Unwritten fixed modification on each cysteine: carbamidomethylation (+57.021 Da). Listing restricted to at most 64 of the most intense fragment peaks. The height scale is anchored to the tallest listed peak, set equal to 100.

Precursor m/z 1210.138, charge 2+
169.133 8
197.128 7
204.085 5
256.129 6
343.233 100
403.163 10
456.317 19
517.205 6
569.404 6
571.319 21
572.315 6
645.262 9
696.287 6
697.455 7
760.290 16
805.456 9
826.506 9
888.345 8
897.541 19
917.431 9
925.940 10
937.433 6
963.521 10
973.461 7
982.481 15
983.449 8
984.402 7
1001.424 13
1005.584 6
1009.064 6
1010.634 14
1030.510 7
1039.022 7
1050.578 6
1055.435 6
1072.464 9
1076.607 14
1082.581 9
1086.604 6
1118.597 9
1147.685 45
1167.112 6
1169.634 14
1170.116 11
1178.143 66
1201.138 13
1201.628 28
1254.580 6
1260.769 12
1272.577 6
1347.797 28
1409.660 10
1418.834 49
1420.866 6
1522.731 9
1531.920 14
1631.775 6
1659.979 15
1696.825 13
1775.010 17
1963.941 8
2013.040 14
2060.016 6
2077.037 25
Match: SPAM[Oxidation]NQDQIASIHLAEQLLPVK
Certainty: firm
Also possible: none in contention
Modifications: oxidation on M4; Monoisotopic mass: 2418.2577 Da; Share of listed intensity explained: 82%; Cleavages seen: 17 of 21; Protein match: Uncharacterized protein (A0A7M7Q3P4); Organism: Nasonia vitripennis
Annotated peaks:
mz,ion
343.233,y3
456.317,y4
569.404,y5
697.455,y6
826.506,y7
897.541,y8
1010.634,y9
1147.685,y10
1260.769,y11
1347.797,y12
1418.834,y13
1531.920,y14
1659.979,y15
1775.010,y16
1009.064,y18++
1082.581,y19++
256.129,b3
403.163,b4
517.205,b5
645.262,b6
760.290,b7
888.345,b8
1001.424,b9
1072.464,b10
1272.577,b12
1409.660,b13
1522.731,b14
925.940,b17++
1963.941,b18
982.481,b18++
2077.037,b19
1039.022,b19++
1050.578,y19-CH4SO++
937.433,b9-CH4SO
984.402,b9-NH3
1055.435,b10-NH3
1254.580,b12-H2O
917.431,b17-NH3++
973.461,b18-H2O++
2013.040,b19-CH4SO
2060.016,b19-NH3
1030.510,b19-NH3++
1178.143,parent-CH4SO++
1201.138,parent-H2O++
1201.628,parent-NH3++
169.133,int PV-CO
197.128,int PV

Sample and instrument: Biological source: Nasonia vitripennis. Proteins were digested with trypsin. Data were collected on Q Exactive HF.